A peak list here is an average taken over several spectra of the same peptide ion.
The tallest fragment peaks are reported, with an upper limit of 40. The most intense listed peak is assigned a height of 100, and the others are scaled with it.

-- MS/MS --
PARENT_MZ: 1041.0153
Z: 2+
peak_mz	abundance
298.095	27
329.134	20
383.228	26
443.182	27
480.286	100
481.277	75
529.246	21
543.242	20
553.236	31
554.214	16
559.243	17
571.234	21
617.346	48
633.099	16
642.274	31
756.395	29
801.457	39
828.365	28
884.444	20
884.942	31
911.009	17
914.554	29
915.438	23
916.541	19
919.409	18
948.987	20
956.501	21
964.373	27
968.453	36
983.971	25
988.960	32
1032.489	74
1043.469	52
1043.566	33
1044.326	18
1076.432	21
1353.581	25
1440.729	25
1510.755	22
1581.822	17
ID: NAEQGAATTC(cam)YLALHPHVK
Reliability: 99%
PTMs: carbamidomethylation on C10 | Chemical formula: C90H141N27O28S | Intensity explained: 46%
Peak annotations: 480.286 -> y4, 1032.489 -> precursor-NH3++, 617.346 -> y5, 801.457 -> y7, 642.274 -> b7, 553.236 -> b6-H2O, 914.554 -> y8, 443.182 -> b4, 298.095 -> b3-NH3, 383.228 -> y3, 983.971 -> y18++, 1510.755 -> y13, 571.234 -> b6, 543.242 -> a6, 1581.822 -> y14, 554.214 -> b6-NH3

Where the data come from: Source organism: Zea mays. The fragments were produced by CID.